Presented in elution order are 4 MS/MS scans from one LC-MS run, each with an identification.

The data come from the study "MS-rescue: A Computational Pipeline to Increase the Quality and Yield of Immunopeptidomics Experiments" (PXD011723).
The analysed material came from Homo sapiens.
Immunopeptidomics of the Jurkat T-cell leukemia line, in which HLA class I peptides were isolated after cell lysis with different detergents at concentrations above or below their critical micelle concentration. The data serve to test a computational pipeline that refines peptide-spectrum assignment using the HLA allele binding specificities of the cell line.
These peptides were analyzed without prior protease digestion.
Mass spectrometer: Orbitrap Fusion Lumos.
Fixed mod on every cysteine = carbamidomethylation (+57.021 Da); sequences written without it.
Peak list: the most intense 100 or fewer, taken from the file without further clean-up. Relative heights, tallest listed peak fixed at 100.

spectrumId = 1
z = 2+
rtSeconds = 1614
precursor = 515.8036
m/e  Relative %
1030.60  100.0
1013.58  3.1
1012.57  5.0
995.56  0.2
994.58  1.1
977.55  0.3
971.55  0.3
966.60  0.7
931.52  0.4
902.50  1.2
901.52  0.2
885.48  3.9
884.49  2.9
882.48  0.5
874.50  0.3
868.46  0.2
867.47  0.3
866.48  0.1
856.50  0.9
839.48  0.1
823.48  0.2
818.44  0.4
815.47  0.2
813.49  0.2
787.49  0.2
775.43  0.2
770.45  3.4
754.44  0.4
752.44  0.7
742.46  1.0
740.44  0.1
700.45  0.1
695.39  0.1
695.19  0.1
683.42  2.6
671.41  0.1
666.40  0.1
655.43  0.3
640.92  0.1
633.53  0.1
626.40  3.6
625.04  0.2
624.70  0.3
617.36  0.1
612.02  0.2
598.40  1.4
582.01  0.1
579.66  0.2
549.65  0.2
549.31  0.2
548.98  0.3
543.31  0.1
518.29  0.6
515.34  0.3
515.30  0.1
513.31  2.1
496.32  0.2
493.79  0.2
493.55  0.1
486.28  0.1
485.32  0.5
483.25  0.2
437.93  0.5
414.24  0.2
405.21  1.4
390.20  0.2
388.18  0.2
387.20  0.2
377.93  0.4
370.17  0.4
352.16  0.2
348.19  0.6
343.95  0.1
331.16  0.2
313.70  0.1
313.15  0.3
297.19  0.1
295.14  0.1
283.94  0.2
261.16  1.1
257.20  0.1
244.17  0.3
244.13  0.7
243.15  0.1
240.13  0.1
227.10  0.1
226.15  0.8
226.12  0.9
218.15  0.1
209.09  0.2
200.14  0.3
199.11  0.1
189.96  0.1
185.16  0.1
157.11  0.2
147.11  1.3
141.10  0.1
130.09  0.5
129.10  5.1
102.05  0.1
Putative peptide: RVGTVIGSNK (90%)
Explained intensity: 82% | Stretches of unproven order: G3-T4
Assigned peaks: 147.11 (y1), 261.16 (y2), 348.19 (y3), 405.21 (y4), 518.29 (y5), 617.36 (y6), 775.43 (y8), 874.50 (y9), 414.24 (b4), 513.31 (b5), 626.40 (b6), 313.70 (b6²⁺), 683.42 (b7), 770.45 (b8), 884.49 (b9), 129.10 (y1-H2O), 130.09 (y1-NH3), 243.15 (y2-H2O), 244.13 (y2-NH3), 331.16 (y3-NH3), 387.20 (y4-H2O), 388.18 (y4-NH3), 666.40 (b7-NH3), 752.44 (b8-H2O), 866.48 (b9-H2O), 867.47 (b9-NH3), 485.32 (a5), 598.40 (a6), 655.43 (a7), 742.46 (a8), 856.50 (a9), 1030.60 (prec)

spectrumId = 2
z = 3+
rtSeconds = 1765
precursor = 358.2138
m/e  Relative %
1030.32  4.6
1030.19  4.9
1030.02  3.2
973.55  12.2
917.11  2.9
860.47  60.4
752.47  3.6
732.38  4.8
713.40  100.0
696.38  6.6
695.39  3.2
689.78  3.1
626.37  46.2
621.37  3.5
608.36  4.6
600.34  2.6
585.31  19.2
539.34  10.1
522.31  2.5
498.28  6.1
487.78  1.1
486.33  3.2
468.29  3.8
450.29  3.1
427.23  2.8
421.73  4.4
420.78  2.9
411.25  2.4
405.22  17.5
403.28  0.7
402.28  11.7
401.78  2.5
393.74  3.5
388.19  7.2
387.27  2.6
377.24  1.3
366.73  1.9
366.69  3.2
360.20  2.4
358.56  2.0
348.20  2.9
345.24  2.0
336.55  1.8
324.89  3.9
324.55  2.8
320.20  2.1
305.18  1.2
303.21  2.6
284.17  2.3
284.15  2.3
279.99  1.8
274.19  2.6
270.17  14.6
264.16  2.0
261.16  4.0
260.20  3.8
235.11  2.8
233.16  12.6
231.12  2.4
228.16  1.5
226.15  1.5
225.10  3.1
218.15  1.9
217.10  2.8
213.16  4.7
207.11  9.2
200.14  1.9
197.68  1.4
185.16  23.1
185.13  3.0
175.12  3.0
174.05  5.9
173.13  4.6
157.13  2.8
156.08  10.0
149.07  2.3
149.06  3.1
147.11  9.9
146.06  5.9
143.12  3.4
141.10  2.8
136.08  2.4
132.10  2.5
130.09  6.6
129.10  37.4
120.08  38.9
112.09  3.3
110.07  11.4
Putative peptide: VLFSSHVRK (99%)
Explained intensity: 68% | Stretches of unproven order: none
Assigned peaks: 147.11 (y1), 303.21 (y2), 402.28 (y3), 539.34 (y4), 270.17 (y4²⁺), 626.37 (y5), 713.40 (y6), 860.47 (y7), 973.55 (y8), 213.16 (b2), 129.10 (y1-H2O), 130.09 (y1-NH3), 522.31 (y4-NH3), 608.36 (y5-H2O), 305.18 (y5-NH3²⁺), 695.39 (y6-H2O), 696.38 (y6-NH3), 348.20 (y6-H2O²⁺), 421.73 (y7-H2O²⁺), 185.16 (a2), 207.11 (internal FS-CO), 217.10 (internal FS-H2O), 225.10 (internal SH), 233.16 (internal LF-CO), 235.11 (internal FS), 261.16 (internal LF), 110.07 (Imm-H), 112.09 (Imm-R-NH3), 120.08 (Imm-F), 403.28 (y3 isotope)

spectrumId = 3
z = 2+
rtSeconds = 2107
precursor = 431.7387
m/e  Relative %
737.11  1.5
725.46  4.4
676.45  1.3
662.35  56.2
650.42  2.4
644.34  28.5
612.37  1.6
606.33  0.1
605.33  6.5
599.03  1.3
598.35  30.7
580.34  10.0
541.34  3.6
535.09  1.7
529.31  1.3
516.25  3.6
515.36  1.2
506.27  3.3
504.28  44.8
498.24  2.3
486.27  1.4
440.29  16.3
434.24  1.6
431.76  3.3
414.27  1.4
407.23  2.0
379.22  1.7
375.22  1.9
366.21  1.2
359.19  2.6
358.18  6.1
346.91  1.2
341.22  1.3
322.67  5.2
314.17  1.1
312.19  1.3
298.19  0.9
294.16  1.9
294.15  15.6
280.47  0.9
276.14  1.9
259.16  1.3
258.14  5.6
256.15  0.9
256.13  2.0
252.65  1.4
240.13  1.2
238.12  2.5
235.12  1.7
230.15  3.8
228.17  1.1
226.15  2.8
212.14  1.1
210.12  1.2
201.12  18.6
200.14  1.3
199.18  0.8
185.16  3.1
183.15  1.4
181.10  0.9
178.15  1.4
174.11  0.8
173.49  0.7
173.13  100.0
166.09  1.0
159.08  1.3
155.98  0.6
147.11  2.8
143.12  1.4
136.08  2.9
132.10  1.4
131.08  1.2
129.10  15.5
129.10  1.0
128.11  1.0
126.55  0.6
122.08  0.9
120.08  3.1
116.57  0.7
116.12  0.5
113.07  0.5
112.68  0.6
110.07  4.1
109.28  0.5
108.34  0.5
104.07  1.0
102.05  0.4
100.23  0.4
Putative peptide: SLGTPIM(+15.99)K (98%)
Explained intensity: 79% | Stretches of unproven order: S1-L2
Assigned peaks: 147.11 (y1), 294.15 (y2), 407.23 (y3), 504.28 (y4), 252.65 (y4²⁺), 605.33 (y5), 662.35 (y6), 201.12 (b2), 258.14 (b3), 359.19 (b4), 129.10 (y1-H2O), 276.14 (y2-H2O), 440.29 (y4-CH4SO), 486.27 (y4-H2O), 294.16 (y5-H2O²⁺), 598.35 (y6-CH4SO), 644.34 (y6-H2O), 322.67 (y6-H2O²⁺), 379.22 (y7-H2O²⁺), 240.13 (b3-H2O), 173.13 (a2), 230.15 (a3), 131.08 (internal GT-CO), 159.08 (internal GT), 238.12 (internal GTP-H2O), 256.13 (internal GTP), 312.19 (internal TPI), 358.18 (internal PIM(+15.99)), 606.33 (y5 isotope)

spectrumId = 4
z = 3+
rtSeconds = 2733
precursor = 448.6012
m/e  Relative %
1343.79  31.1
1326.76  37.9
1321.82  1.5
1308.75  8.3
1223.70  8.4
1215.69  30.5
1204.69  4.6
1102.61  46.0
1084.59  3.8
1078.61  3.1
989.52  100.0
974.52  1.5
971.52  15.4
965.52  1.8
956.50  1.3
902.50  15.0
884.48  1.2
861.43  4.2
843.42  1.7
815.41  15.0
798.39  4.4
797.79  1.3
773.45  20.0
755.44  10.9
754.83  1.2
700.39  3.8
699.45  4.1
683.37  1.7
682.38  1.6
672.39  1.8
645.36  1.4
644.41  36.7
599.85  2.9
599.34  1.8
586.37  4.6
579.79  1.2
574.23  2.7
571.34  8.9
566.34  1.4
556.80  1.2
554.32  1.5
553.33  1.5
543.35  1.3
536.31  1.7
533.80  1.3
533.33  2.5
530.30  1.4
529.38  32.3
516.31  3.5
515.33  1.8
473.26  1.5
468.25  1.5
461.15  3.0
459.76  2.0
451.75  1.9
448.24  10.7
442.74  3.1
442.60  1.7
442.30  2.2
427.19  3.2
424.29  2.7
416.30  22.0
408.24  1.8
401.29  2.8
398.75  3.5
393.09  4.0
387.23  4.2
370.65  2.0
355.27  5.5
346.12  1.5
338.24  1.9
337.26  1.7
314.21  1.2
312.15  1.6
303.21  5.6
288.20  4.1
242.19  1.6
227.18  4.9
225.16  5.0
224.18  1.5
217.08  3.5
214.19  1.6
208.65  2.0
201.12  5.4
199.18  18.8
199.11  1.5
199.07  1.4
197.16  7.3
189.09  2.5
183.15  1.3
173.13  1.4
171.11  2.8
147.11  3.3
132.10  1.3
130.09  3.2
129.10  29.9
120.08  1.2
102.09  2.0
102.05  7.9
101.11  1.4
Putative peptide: KLISEEDLLRK (99%)
Explained intensity: 76% | Stretches of unproven order: none
Assigned peaks: 147.11 (y1), 303.21 (y2), 416.30 (y3), 208.65 (y3²⁺), 529.38 (y4), 644.41 (y5), 773.45 (y6), 387.23 (y6²⁺), 902.50 (y7), 451.75 (y7²⁺), 989.52 (y8), 1102.61 (y9), 1215.69 (y10), 242.19 (b2), 355.27 (b3), 442.30 (b4), 571.34 (b5), 700.39 (b6), 815.41 (b7), 599.34 (b10²⁺), 129.10 (y1-H2O), 130.09 (y1-NH3), 755.44 (y6-H2O), 884.48 (y7-H2O), 442.74 (y7-H2O²⁺), 971.52 (y8-H2O), 1084.59 (y9-H2O), 224.18 (b2-H2O), 225.16 (b2-NH3), 337.26 (b3-H2O), 338.24 (b3-NH3), 424.29 (b4-H2O), 553.33 (b5-H2O), 554.32 (b5-NH3), 682.38 (b6-H2O), 798.39 (b7-NH3), 101.11 (a1), 214.19 (a2), 543.35 (a5), 672.39 (a6), 442.60 (prec-H2O³⁺), 1343.79 (prec), 173.13 (internal IS-CO), 189.09 (internal SE-CO), 199.07 (internal SE-H2O), 199.18 (internal LI-CO), 201.12 (internal IS), 217.08 (internal SE), 227.18 (internal LI), 314.21 (internal LIS), 346.12 (internal SEE), 461.15 (internal SEED), 102.05 (Imm-E)